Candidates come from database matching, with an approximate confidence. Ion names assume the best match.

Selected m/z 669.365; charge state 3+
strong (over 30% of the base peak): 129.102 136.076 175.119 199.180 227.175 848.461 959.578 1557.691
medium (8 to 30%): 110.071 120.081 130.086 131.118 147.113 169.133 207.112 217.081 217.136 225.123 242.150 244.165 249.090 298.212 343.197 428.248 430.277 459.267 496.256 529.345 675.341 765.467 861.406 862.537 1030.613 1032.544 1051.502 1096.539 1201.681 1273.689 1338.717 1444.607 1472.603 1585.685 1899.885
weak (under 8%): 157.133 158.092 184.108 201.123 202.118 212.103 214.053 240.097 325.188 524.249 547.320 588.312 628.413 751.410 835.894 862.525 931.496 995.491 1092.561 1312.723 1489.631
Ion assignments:
y1 +R: 175.119
y4 +AAL: 430.277
y5 +V: 529.345
y6 +V: 628.413
y7 +H: 765.467
y8 +P: 862.525
y9 +P: 959.578
y10 +A: 1030.613
y12 +GN: 1201.681
b2 +IL: 227.175
b3 +A: 298.212
y1-17: 158.092
a2: 199.180
internal-VAA: 242.150
Imm-H: 110.071
Imm-Y: 136.076
Leading candidate: ILAYSEQGNAPPHVVAALR
Confidence: 99%
Share of listed intensity explained: 37%
Cleavages seen: 11 of 18
Species: Spodoptera frugiperda
Precursor neutral mass: 2005.073 Da
Residues whose order the peaks leave open: Y4-Q7, G8-N9, A16-L18

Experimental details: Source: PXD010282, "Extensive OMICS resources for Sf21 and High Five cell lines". The study covers Spodoptera frugiperda and Trichoplusia ni. Recorded for this sample: strain: Sf21; material: cells; extract: tryptic peptides, high pH reversed-phase prefractionated; method: MaxQuant Andromeda peak list, HCD FTMS. Digestion of the proteins employed trypsin. Note that fragments of known charge are reported as if singly charged.